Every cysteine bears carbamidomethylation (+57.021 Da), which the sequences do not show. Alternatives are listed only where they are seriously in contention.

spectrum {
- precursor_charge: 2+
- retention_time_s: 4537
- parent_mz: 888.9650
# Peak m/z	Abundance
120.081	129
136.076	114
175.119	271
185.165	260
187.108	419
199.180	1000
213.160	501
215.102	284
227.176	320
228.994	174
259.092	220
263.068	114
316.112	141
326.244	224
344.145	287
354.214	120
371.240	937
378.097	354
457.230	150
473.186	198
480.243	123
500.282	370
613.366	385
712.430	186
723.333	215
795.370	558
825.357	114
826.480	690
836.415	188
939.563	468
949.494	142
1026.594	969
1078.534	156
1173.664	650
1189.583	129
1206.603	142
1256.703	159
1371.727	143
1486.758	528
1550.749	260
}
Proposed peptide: no confident match
Precursor neutral mass: 1775.915 Da

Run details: The protease here was trypsin. Spectra were recorded on Orbitrap Exploris 480 using HCD fragmentation.